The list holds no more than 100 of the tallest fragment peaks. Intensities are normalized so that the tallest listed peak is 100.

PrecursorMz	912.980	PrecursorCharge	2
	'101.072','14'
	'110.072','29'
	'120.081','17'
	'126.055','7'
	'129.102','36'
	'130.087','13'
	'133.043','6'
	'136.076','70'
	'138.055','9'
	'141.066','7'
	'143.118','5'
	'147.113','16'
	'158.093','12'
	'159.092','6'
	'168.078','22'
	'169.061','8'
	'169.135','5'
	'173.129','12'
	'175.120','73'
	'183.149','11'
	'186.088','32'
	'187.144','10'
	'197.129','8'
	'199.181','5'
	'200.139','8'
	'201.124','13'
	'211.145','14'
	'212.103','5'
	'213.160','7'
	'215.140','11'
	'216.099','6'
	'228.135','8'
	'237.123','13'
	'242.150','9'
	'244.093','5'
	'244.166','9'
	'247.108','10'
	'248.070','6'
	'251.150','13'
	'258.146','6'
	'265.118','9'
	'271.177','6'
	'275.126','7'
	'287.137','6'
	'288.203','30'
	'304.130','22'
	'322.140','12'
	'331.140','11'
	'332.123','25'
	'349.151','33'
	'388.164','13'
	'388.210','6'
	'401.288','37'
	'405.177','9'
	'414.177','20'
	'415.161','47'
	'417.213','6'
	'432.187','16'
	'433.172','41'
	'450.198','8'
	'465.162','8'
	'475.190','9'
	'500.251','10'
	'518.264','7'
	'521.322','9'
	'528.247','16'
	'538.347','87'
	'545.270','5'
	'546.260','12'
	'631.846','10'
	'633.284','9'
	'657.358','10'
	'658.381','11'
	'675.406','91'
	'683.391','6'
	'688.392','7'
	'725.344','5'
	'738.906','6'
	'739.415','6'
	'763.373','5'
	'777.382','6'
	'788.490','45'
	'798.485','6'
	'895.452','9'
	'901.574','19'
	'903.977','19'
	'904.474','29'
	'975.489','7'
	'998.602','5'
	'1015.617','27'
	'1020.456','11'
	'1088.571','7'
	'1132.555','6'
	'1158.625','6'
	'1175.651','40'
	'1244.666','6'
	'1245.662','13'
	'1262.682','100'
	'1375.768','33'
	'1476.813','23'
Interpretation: QGYTLSC(cam)NLLHHLLR, 0.99
Monoisotopic mass: 1823.9465 Da; From protein: Proteasome activator complex subunit 4 (PSME4, Q14997); Protein positions: 712-726; Protein's organism: Homo sapiens
Annotated peaks: y1 (175.120), y2 (288.203), y3 (401.288), y4 (538.347), y5 (675.406), y6 (788.490), y7 (901.574), y8 (1015.617), y9 (1175.651), y10 (1262.682), y10²⁺ (631.846), y11 (1375.768), y11²⁺ (688.392), y12 (1476.813), y12²⁺ (738.906), b2 (186.088), b3 (349.151), b4 (450.198), y2-NH3 (271.177), y4-NH3 (521.322), y5-NH3 (658.381), y9-NH3 (1158.625), y10-H2O (1244.666), y10-NH3 (1245.662), b2-H2O (168.078), b2-NH3 (169.061), b3-H2O (331.140), b3-NH3 (332.123), b4-H2O (432.187), b4-NH3 (433.172), b5-H2O (545.270), b5-NH3 (546.260), b6-NH3 (633.284), b9-NH3 (1020.456), b10-H2O (1132.555), a1 (101.072), a2 (158.093), parent-H2O²⁺ (903.977), parent-NH3²⁺ (904.474), internal LS-CO (173.129), internal TL-CO (187.144), internal TL-H2O (197.129), internal NL-CO (200.139), internal LS (201.124), internal TL (215.140), internal NL (228.135), internal YT-CO (237.123), internal YT-H2O (247.108), internal SC(cam) (248.070), internal LH (251.150), internal YT (265.118), internal HH (275.126), internal GYT-H2O (304.130), internal GYT (322.140), internal C(cam)NL (388.164), internal LHH (388.210), immonium H (110.072), immonium C(cam) (133.043), immonium Y (136.076), y12²⁺+i (739.415)

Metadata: The sample derives from Homo sapiens. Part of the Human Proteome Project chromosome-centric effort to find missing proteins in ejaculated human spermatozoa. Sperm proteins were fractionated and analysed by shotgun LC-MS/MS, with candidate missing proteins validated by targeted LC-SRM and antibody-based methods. The sample: material: ejaculated spermatozoa. Proteolysis: trypsin. Ion dissociation was performed by HCD.